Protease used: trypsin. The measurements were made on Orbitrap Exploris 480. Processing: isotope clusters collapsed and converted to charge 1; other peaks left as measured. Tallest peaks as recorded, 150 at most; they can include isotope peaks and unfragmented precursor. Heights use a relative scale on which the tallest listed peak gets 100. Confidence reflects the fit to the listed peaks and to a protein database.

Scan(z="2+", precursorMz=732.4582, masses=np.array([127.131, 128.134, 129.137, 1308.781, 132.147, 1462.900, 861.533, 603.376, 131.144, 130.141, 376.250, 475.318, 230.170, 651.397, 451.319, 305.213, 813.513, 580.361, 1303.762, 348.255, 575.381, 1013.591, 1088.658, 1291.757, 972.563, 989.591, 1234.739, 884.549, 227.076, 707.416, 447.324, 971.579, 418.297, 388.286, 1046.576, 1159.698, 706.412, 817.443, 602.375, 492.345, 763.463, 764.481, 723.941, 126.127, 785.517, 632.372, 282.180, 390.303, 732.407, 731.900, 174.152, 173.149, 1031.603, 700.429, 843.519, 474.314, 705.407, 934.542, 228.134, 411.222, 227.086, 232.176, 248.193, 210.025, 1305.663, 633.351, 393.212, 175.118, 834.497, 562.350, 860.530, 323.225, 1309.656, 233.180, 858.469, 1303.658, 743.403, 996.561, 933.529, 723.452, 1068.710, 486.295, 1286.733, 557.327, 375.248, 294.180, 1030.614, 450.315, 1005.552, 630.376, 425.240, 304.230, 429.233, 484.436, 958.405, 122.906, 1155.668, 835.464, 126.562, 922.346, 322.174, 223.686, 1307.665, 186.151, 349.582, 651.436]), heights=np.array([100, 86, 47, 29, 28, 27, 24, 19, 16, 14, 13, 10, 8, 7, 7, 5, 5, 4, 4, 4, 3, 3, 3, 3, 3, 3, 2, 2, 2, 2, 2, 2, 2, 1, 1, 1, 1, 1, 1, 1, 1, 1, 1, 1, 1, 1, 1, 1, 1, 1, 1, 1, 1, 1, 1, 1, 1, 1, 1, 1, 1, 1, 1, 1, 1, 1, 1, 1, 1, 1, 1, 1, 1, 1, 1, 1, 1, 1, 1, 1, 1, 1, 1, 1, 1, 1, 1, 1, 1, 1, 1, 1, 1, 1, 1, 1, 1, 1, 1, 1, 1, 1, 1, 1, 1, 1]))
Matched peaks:
451.319 → y1 +K(tmtpro)
580.361 → y2 +E
651.397 → y3 +A
764.481 → y4 +L
861.533 → y5 +P
989.591 → y6 +Q
1088.658 → y7 +V
376.250 → b1 +(tmtpro)-A
475.318 → b2 +V
603.376 → b3 +Q
700.429 → b4 +P
813.513 → b5 +L
884.549 → b6 +A
1013.591 → b7 +E
562.350 → y2-18
843.519 → y5-18
971.579 → y6-18
972.563 → y6-17
486.295 → y6-18(2+)
996.561 → b7-17
348.255 → a1
447.324 → a2
575.381 → a3
785.517 → a5
723.452 → precursor-18(2+)
723.941 → precursor-17(2+)
228.134 → int(VQ)
282.180 → int(PLA)
411.222 → int(PLAE)
305.213 → whole tag
126.127 → reporter
127.131 → reporter
128.134 → reporter
129.137 → reporter
130.141 → reporter
131.144 → reporter
132.147 → reporter
Call: (tmtpro)-AVQPLAEK(tmtpro)
Match confidence: confident
Also possible: none
Chemical formula: C54[13C]14H116N12[15N]4O18; Mass error: +0.9 ppm; Intensity explained: 79%; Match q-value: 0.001; Neutral mass: 1462.902 Da; Specificity: one end was not made by the enzyme